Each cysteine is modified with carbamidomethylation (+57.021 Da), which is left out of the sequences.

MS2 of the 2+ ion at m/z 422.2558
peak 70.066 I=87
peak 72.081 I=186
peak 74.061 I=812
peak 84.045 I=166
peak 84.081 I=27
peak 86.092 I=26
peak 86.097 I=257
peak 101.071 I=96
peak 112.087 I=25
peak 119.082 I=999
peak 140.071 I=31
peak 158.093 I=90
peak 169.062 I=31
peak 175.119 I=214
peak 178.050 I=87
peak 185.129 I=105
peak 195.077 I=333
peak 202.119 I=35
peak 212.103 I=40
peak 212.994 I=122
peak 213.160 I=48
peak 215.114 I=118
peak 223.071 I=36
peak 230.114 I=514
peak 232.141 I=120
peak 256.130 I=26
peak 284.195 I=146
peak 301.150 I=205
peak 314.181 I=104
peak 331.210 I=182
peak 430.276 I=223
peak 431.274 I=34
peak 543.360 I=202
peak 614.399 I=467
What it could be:
- TQALVVGR 0.99
Modified residues: none; Chemical formula: C36H66N12O11; Mass error: -0.4 ppm; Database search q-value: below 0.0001
Peak labels: 72.081 imm V, 74.061 a(1), 84.045 imm Q-17, 86.097 imm L/I, 101.071 imm Q, 112.087 imm R-17, 158.093 y(1)-17, 175.119 y(1), 185.129 internal AL, 202.119 a(2), 212.103 b(2)-18, 213.160 internal LV, 215.114 y(2)-17, 230.114 b(2), 232.141 y(2), 284.195 internal ALV, 301.150 b(3), 314.181 y(3)-17, 331.210 y(3), 430.276 y(4), 543.360 y(5), 614.399 y(6)

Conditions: The sample material stems from Microbacterium sp. LEw-1055. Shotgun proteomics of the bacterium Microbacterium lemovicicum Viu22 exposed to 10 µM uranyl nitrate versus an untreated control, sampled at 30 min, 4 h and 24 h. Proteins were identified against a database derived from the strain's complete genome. The sample: strain: Viu22. Digest: trypsin. The instrument used was Q Exactive HF.